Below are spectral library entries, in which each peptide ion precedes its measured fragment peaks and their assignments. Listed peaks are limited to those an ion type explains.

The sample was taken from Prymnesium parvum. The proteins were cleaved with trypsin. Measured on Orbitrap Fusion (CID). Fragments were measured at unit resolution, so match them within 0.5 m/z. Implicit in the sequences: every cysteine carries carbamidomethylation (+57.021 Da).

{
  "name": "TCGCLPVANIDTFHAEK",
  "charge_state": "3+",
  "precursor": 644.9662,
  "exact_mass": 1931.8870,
  "mass": [262.1, 319.2, 330.2, 484.2, 537.7, 543.7, 573.3, 592.3, 631.4, 671.3, 689.2, 727.9, 732.5, 788.3, 808.0, 836.4, 847.4, 848.5, 859.3, 1074.6, 1075.7, 1145.7, 1341.7],
  "ab": [21, 5, 4, 7, 9, 7, 11, 18, 16, 24, 5, 13, 7, 9, 7, 100, 20, 4, 5, 13, 5, 7, 5],
  "label": ["b(2)", "b(3)", "y(3)-NH3", "y(4)", "y(9)++", "b(10)++", "y(10)++", "b(5) or b(11)-H2O++", "y(5)", "b(6)-H2O or y(12)++", "b(6)", "y(13)++", "y(6)", "b(7)", "y(14)++", "y(15)++", "y(7)", "y(7) iso1", "b(8)", "y(9)", "y(9) iso1", "y(10)", "y(12)"]
}
Probability: 99%

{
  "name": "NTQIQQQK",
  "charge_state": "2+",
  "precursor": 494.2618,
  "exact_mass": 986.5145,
  "mass": [147.1, 188.1, 216.1, 344.1, 385.3, 386.9, 403.3, 437.2, 440.1, 457.3, 485.3, 531.3, 585.4, 644.3, 772.4],
  "ab": [10, 4, 14, 9, 4, 4, 11, 6, 4, 14, 100, 17, 8, 16, 20],
  "label": ["y(1)", "a(2)", "b(2)", "b(3)", "y(3)-H2O", "y(6)++", "y(3)", "y(7)++", "b(4)-NH3", "b(4)", "prec-H2O++", "y(4)", "b(5)", "y(5)", "y(6)"]
}
Probability: 99%

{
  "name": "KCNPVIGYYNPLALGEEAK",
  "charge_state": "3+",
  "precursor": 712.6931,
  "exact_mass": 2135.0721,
  "mass": [403.2, 464.3, 466.7, 476.3, 521.3, 533.3, 534.3, 548.3, 599.3, 602.8, 605.3, 646.3, 647.4, 653.9, 695.5, 696.4, 701.4, 706.7, 717.4, 718.4, 745.9, 769.5, 802.4, 830.6, 831.5, 927.5, 928.5, 932.5, 1041.6, 1042.6, 1095.6, 1204.7, 1209.6, 1210.6],
  "ab": [8, 42, 8, 9, 17, 100, 11, 16, 19, 12, 40, 46, 10, 13, 11, 6, 5, 8, 37, 6, 24, 21, 36, 13, 6, 94, 23, 23, 34, 8, 14, 12, 20, 8],
  "label": ["b(3)", "y(9)++", "b(8)++", "y(4)", "y(10)++", "y(5)", "y(5) iso1", "b(9)++", "b(5)", "y(11)++", "b(10)++", "y(6)", "y(6) iso1", "b(11)++", "b(6)-NH3", "b(6)-NH3 iso1", "b(12)-H2O++", "prec-H2O+++", "y(7)", "y(7) iso1", "b(13)++", "b(7) or y(14)++", "b(14)++", "y(8)", "y(8) iso1", "y(9)", "y(9) iso1", "b(8)", "y(10)", "y(10) iso1", "b(9)", "y(11)", "b(10)", "b(10) iso1"]
}
Probability: 99%